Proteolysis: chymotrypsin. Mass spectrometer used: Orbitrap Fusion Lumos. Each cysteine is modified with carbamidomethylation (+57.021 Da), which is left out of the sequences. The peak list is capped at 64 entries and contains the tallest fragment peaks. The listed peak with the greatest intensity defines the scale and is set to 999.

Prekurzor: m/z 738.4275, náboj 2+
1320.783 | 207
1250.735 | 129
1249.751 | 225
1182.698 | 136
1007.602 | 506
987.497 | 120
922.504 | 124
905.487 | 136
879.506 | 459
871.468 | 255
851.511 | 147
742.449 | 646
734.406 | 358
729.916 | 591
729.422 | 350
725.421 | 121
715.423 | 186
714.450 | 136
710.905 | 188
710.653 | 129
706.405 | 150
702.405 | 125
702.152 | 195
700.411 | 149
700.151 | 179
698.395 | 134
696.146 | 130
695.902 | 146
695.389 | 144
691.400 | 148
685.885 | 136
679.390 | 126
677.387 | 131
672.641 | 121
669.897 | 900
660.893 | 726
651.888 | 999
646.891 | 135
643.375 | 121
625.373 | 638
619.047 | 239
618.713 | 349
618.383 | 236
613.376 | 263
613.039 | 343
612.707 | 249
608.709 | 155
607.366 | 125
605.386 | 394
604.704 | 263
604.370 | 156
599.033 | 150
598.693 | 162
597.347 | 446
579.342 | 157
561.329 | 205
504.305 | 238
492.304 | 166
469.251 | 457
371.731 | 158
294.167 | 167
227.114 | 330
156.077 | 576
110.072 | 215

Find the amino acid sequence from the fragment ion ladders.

Taking the precursor at m/z 738.4275 with its charge of 2+, we get a neutral mass of 1474.840 Da.

From a start of water plus a proton (19.018), the y ions read from the C-terminal end:
y1 156.077: +137.059 = H
y2 227.114: +71.037 = A
y? 469.251: +242.137 = a gap (could be E + L/I, or K + N, in either order)
y? 597.347: +128.096 = K
y? 734.406: +137.059 = H
y? 871.468: +137.062 = H
y? 1182.698: +311.230 = a gap, left open
From the last y ion up to MH+: 293.15 = a gap (could be H + R, in either order)

We read the b series from the N-terminus, starting from a proton (1.007):
b2 294.167: +293.160 = a gap (could be H + R, in either order)
b4 492.304: +198.137 = maybe V + V
b5 605.386: +113.082 = L/I
b6 742.449: +137.063 = H
b7 879.506: +137.057 = H
b8 1007.602: +128.096 = K
b? 1249.751: +242.149 = a gap (could be K + N, in either order)
b? 1320.783: +71.032 = A
Gap between the last b ion and the whole peptide (MH+, less water): 137.05 = H

Partial sequence: [gap 293.160][gap 198.137]LHHK[gap 242.149]AH. L stands for leucine or isoleucine, which have the same mass.

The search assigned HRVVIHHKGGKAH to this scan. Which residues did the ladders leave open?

293.160: HR, 293.160 by calculation
198.137: VV, 198.137 by calculation
242.149: GGK, 242.138 by calculation
Whole peptide: calculated 1474.838 Da, measured 1474.840.

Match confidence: 99%
Peak identities:
* 110.072 = immonium H
* 156.077 = y(1)
* 227.114 = y(2)
* 294.167 = b(2)
* 371.731 = b(6)++
* 469.251 = y(5)
* 492.304 = b(4)
* 504.305 = b(8)++
* 561.329 = b(10)++
* 597.347 = y(6)
* 605.386 = b(5)
* 625.373 = b(11)++
* 651.888 = b(12)-H2O++
* 660.893 = b(12)++
* 669.897 = y(12)++
* 714.450 = a(6)
* 725.421 = b(6)-NH3
* 729.422 = p-H2O++
* 729.916 = p-NH3++
* 734.406 = y(7)
* 742.449 = b(6)
* 851.511 = a(7)
* 871.468 = y(8)
* 879.506 = b(7)
* 1007.602 = b(8)
* 1182.698 = y(11)
* 1249.751 = b(11)
* 1320.783 = b(12)